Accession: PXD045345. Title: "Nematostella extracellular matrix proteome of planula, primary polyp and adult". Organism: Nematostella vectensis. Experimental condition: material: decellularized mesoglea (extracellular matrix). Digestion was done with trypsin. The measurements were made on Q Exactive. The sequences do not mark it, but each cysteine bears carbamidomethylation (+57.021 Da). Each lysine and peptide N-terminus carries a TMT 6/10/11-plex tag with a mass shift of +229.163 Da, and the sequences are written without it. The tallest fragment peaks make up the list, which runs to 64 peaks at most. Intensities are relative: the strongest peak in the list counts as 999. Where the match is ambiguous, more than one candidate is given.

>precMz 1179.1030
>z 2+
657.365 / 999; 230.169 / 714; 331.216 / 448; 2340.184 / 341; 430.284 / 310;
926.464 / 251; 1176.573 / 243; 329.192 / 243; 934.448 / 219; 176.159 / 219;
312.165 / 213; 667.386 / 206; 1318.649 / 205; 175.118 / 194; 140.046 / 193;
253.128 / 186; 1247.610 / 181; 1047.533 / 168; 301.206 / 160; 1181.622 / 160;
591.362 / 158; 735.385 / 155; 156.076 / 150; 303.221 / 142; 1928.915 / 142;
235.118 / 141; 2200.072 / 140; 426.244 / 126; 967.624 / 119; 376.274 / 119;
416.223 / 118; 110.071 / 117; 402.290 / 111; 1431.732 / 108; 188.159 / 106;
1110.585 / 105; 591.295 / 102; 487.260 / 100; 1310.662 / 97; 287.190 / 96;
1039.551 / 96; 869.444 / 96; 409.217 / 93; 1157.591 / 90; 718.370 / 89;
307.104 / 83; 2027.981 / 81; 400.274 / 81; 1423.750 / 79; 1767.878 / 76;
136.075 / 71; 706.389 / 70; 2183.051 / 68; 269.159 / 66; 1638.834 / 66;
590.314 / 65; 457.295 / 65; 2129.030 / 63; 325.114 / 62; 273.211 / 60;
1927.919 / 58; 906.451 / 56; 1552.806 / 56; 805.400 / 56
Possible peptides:
1) AVGYDSAGTVECLVDSQK: highly likely, 90%
Calculated mass: 2356.1986 Da
Error: -3.0 ppm
Matched intensity: 16%
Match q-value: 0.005
From protein: Propionyl-CoA carboxylase alpha chain, mitochondrial (NEMVEDRAFT_v1g171935, A7SLP5)
Position in protein: 301-318
Organism: Nematostella vectensis
Observed mass: 2356.191 Da
Fragment ions:
Y immonium: 136.075
whole tag: 230.169
a1: 273.211
b1: 301.206
y1: 376.274
b2: 400.274
b3: 457.295
y3: 591.362
y4: 706.389
b5: 735.385
Likely also present: TVCQSQLEAALGPDGIASPGR, 2+, precursor 1178.61. Ions: y1 175.118, y3 329.192, y4 416.223, b2 430.284, y5 487.260, b3 590.314, y7 657.365, b4 718.370, b5 805.400, y9 869.444, y10 926.464, y11 1039.551, y12 1110.585, y13 1181.622, y14 1310.662, y15 1423.750, y17 1638.834